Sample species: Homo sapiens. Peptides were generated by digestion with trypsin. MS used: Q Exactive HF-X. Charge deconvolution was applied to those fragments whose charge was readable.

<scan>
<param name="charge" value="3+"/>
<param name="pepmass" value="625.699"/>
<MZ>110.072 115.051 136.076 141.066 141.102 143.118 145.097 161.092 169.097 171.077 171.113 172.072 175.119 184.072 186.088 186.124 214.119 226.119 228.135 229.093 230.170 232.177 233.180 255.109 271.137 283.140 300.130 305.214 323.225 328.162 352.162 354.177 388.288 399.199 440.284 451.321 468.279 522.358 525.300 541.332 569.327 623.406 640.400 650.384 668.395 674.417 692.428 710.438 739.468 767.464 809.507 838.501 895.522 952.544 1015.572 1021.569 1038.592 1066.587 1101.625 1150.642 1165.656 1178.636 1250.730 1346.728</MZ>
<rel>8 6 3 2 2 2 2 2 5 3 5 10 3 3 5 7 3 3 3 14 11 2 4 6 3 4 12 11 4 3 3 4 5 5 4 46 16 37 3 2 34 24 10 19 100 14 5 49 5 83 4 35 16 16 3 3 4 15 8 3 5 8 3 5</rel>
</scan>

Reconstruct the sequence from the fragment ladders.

For the precursor at m/z 625.699 in charge state 3+, the neutral mass is 1874.075 Da.

y ladder from the C-terminus, baseline water + proton = 19.018:
y1 451.321: +432.303 = K(+304.21)
y2 522.358: +71.037 = A
y3 623.406: +101.048 = T
y4 710.438: +87.032 = S
y5 809.507: +99.069 = V
Intact peptide (MH+) less the final y ion: 1065.58 = unidentified residues

b ions, from the N-terminus, starting at a proton (1.007):
b1 468.279: +467.272 = Y with the terminal +304.21
b2 569.327: +101.048 = T
b3 668.395: +99.068 = V
b4 767.464: +99.069 = V
b5 838.501: +71.037 = A
b6 895.522: +57.021 = G
b7 952.544: +57.022 = G
b8 1066.587: +114.043 = N
b9 1165.656: +99.069 = V

Match: [TMTpro]-YTVVAGGNVSTAK[TMTpro], calculated mass 1874.076 Da.

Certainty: high
Peak annotations: 668.395 is b3+; 767.464 is b4+; 710.438 is y4+; 451.321 is y1+; 522.358 is y2+; 838.501 is b5+; 569.327 is b2+; 623.406 is y3+; 650.384 is b3-H2O+; 468.279 is b1+; 952.544 is b7+; 895.522 is b6+; 1066.587 is b8+; 229.093 is int(GGN); 300.130 is int(AGGN); 305.214 is whole tag; 640.400 is a3+; 172.072 is int(GN); 186.124 is int(NV-CO); 115.051 is int(GG); 1165.656 is b9+; 692.428 is y4-H2O+; 186.088 is int(AGG); 739.468 is a4+; 171.113 is int(VA); 440.284 is a1+; 809.507 is y5+; 1038.592 is a8+; 228.135 is int(VAG); 214.119 is int(NV); 136.076 is Imm-Y; 328.162 is int(GGNV); 541.332 is a2+; 143.118 is int(VA-CO)